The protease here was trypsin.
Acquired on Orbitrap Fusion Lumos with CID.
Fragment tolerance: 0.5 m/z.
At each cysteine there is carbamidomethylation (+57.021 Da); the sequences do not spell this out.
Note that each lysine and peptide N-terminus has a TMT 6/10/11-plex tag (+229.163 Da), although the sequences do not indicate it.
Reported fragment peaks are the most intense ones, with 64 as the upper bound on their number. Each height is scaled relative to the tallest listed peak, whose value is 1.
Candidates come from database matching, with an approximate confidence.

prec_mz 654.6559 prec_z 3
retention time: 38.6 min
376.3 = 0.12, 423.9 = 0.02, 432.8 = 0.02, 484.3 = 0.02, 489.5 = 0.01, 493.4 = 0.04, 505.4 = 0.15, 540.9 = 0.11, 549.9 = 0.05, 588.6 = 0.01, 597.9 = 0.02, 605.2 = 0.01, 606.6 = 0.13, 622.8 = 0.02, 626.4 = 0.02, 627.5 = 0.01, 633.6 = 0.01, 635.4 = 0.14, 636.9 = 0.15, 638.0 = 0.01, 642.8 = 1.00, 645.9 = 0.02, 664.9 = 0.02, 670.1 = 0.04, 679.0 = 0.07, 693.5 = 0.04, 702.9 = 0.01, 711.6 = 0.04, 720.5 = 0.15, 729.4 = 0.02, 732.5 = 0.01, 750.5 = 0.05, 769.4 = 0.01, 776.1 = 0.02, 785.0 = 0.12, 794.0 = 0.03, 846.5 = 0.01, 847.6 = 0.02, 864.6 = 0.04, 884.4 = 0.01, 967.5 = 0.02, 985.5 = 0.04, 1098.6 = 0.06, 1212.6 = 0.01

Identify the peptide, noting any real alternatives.
DM[+15.9949]YNDTLNGSTEK - 99%

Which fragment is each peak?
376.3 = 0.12 y1, 423.9 = 0.02 n/a, 432.8 = 0.02 y6++, 484.3 = 0.02 b6-H2O++, 489.5 = 0.01 n/a, 493.4 = 0.04 b6++, 505.4 = 0.15 y2, 540.9 = 0.11 b7-H2O++, 549.9 = 0.05 b7++, 588.6 = 0.01 n/a, 597.9 = 0.02 n/a, 605.2 = 0.01 n/a, 606.6 = 0.13 y3 or b8++, 622.8 = 0.02 n/a, 626.4 = 0.02 n/a, 627.5 = 0.01 n/a, 633.6 = 0.01 n/a, 635.4 = 0.14 b9++, 636.9 = 0.15 n/a, 638.0 = 0.01 n/a, 642.8 = 1.00 n/a, 645.9 = 0.02 n/a, 664.9 = 0.02 n/a, 670.1 = 0.04 b10-H2O++, 679.0 = 0.07 b10++, 693.5 = 0.04 y4, 702.9 = 0.01 n/a, 711.6 = 0.04 n/a, 720.5 = 0.15 b11-H2O++, 729.4 = 0.02 n/a, 732.5 = 0.01 n/a, 750.5 = 0.05 y5, 769.4 = 0.01 b4, 776.1 = 0.02 n/a, 785.0 = 0.12 b12-H2O++, 794.0 = 0.03 b12++, 846.5 = 0.01 n/a, 847.6 = 0.02 n/a, 864.6 = 0.04 y6, 884.4 = 0.01 b5, 967.5 = 0.02 n/a, 985.5 = 0.04 b6, 1098.6 = 0.06 b7, 1212.6 = 0.01 b8